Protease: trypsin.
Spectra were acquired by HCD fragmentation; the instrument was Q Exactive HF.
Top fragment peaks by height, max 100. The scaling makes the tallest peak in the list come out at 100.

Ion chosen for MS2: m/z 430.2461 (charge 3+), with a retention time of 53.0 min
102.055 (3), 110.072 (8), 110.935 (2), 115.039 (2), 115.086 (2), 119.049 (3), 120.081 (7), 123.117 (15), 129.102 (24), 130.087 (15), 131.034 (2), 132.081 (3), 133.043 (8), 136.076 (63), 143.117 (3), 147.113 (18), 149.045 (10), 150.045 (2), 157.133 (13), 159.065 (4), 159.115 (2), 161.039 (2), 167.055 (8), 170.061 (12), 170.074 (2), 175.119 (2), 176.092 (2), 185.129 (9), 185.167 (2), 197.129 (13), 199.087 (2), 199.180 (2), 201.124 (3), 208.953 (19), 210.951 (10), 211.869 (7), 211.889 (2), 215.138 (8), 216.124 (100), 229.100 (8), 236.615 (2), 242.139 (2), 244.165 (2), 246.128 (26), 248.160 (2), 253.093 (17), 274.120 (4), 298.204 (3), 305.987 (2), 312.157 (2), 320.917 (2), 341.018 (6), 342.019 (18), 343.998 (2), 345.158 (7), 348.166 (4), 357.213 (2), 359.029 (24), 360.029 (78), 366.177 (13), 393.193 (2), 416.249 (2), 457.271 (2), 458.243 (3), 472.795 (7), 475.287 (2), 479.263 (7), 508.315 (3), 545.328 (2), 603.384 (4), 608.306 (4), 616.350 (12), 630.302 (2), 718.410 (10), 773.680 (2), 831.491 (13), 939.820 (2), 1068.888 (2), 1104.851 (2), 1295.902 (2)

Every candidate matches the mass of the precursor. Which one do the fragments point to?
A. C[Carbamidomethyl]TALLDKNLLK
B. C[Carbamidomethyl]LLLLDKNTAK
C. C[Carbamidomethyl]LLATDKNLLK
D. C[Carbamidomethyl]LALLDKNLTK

Best fit: D
The b and y ion matches total 2 for A, 3 for B, 7 for C and 12 for D.

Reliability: 0.99
Assigned peaks: 129.102 y_1-H2O | 130.087 y_1-NH3 | 133.043 a_1 | 147.113 y_1 | 246.128 a_2 | 248.160 y_2 | 274.120 b_2 | 345.158 b_3 | 416.249 y_7 2+ | 457.271 y_4-H2O | 458.243 b_4 | 472.795 y_8 2+ | 475.287 y_4 | 508.315 y_9 2+ | 603.384 y_5 | 718.410 y_6 | 831.491 y_7